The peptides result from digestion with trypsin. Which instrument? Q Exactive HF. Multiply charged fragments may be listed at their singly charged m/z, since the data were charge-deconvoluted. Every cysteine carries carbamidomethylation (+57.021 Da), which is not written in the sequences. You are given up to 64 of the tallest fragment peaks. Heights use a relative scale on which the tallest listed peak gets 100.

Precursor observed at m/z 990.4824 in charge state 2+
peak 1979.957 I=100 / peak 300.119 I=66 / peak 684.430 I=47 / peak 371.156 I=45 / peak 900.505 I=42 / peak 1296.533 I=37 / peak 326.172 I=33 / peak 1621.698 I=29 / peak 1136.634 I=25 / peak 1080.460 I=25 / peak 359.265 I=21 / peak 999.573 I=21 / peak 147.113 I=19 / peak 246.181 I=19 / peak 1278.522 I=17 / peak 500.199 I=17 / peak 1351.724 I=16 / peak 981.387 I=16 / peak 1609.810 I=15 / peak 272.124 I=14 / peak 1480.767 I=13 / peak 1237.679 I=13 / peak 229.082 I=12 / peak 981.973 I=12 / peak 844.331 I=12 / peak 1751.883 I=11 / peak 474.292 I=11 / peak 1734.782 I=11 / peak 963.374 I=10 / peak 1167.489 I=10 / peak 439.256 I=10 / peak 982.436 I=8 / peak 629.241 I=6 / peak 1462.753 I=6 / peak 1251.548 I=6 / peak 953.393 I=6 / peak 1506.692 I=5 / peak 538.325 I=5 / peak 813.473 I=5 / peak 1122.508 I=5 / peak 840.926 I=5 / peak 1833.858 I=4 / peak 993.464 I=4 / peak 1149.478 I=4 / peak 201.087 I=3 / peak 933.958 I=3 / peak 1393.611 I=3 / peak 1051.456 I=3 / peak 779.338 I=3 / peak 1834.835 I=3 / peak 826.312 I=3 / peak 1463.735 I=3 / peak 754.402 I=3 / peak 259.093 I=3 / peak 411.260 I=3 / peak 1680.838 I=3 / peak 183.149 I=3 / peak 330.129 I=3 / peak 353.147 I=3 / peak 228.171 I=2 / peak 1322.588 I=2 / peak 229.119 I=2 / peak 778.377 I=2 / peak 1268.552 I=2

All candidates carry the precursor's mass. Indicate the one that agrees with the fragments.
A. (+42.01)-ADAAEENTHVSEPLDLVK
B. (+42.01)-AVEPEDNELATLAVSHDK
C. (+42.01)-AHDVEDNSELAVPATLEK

Candidate A: (+42.01)-ADAAEENTHVSEPLDLVK. Series b and y, matched ions: 30 for A, 3 for B and 4 for C.

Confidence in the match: 99%
Ions assigned: y_1 (147.11), y_2 (246.18), y_3 (359.27), y_4 (474.29), y_6 (684.43), y_7 (813.47), y_8 (900.51), y_9 (999.57), y_10 (1136.63), y_11 (1237.68), y_12 (1351.72), y_13 (1480.77), y_14 (1609.81), y_15 (1680.84), y_15++ (840.93), y_16 (1751.88), y_17++ (933.96), b_2 (229.08), b_3 (300.12), b_4 (371.16), b_5 (500.20), b_6 (629.24), b_8 (844.33), b_9 (981.39), b_10 (1080.46), b_11 (1167.49), b_12 (1296.53), b_15 (1621.70), b_16 (1734.78), b_17 (1833.86), y_2-H2O (228.17), y_13-H2O (1462.75), y_13-NH3 (1463.74), b_4-H2O (353.15), b_9-H2O (963.37), b_11-H2O (1149.48), b_12-H2O (1278.52), a_2 (201.09), a_3 (272.12), a_9 (953.39), p-NH3++ (981.97), p (1979.96), internal-LD (229.12), internal-EE (259.09), internal-PLD (326.17), internal-AEE (330.13), internal-PLDL (439.26), internal-PLDLV (538.33)